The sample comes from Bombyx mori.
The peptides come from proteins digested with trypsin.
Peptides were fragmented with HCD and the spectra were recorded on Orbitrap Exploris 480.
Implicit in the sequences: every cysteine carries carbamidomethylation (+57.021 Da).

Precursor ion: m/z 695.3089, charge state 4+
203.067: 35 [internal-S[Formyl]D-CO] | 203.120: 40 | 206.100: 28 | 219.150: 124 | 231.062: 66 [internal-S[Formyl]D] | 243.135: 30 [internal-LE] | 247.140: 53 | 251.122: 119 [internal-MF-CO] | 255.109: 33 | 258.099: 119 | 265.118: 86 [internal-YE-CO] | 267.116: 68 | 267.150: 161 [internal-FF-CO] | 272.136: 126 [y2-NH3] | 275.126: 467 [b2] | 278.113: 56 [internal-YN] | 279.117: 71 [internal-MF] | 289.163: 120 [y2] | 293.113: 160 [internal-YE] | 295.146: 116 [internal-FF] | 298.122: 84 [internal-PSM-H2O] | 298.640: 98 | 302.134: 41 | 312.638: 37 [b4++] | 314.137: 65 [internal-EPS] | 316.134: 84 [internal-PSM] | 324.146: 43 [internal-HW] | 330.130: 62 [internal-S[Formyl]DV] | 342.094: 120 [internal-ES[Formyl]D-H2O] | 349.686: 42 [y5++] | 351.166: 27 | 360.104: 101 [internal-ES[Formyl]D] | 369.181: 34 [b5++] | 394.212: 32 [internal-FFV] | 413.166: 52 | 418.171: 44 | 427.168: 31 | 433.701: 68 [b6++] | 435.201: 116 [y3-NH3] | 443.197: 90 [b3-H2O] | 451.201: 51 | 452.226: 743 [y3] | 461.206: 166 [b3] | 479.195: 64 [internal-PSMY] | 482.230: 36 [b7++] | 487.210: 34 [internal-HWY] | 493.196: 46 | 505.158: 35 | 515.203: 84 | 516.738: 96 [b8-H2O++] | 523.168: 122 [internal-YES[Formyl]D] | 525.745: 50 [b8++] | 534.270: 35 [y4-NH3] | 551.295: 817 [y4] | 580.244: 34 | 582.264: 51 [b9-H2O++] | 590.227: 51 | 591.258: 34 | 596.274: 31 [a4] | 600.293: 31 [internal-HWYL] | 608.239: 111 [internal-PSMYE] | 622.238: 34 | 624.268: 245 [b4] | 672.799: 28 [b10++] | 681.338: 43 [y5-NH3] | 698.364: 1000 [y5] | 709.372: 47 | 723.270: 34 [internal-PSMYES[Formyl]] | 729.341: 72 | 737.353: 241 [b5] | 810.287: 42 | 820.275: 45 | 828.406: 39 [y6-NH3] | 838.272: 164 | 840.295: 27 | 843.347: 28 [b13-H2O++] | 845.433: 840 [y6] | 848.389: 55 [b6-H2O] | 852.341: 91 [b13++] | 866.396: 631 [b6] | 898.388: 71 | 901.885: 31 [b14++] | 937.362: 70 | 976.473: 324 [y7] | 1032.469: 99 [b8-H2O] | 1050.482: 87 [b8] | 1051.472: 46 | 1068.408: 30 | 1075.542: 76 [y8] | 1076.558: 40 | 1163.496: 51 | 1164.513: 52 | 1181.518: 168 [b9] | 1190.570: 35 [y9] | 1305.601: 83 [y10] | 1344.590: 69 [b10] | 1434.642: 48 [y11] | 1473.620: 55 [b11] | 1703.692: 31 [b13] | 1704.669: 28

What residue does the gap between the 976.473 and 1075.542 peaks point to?
The step is 99.069; valine (V) has residue mass 99.068 and matches it.

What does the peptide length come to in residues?
21 residues in total.

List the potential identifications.
HHWYLEPSMYES[Formyl]DVMFFVYNR
Est. probability: 0.90